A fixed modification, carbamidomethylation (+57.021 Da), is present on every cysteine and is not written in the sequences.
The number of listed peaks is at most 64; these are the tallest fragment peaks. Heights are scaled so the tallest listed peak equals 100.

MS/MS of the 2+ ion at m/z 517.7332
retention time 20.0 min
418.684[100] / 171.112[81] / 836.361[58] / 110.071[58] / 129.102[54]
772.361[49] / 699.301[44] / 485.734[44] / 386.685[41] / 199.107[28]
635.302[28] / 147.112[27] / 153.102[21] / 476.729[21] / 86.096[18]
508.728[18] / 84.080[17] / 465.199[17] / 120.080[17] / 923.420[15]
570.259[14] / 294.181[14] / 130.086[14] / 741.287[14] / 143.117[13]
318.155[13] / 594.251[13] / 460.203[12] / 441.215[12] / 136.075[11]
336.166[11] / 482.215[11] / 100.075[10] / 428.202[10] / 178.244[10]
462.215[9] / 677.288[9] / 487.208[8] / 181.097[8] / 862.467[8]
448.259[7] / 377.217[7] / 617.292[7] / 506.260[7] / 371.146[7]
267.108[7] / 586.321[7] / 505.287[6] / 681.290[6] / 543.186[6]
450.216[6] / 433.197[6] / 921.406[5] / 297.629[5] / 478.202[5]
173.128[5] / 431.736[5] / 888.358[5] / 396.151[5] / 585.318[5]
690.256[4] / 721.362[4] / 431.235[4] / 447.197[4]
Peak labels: {"y1": 147.112, "y2": 294.181, "y3": 441.215, "y4": 570.259, "y5": 699.301, "y6": 836.361, "y6++": 418.684, "b2": 199.107, "b3": 336.166, "b5": 594.251, "b5++": 297.629, "b6": 741.287, "b6++": 371.146, "b7": 888.358, "y1-H2O": 129.102, "y1-NH3": 130.086, "y3-CH4SO": 377.217, "y4-CH4SO": 506.260, "y5-CH4SO": 635.302, "y5-H2O": 681.290, "y6-CH4SO": 772.361, "y6-CH4SO++": 386.685, "y7-H2O++": 460.203, "b2-H2O": 181.097, "b3-H2O": 318.155, "b4-H2O": 447.197, "b6-CH4SO": 677.288, "a2": 171.112, "prec-CH4SO++": 485.734, "prec-H2O++": 508.728, "int HE": 267.108, "int HEE": 396.151, "int HEEM[Oxidation]": 543.186, "immonium K-NH3": 84.080, "immonium H": 110.071, "immonium F": 120.080}
Interpretation: [Delta:H(2)C(2)]-ATHEEM[Oxidation]FK
P(correct): 0.60
Measured neutral mass: 1033.452 Da

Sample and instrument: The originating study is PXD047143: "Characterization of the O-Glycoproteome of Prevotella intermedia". Sample species: Prevotella intermedia ATCC 25611 = DSM 20706. Experimental condition: strain: ATCC 25611. Proteolysis: trypsin. Which instrument? Orbitrap Fusion Lumos.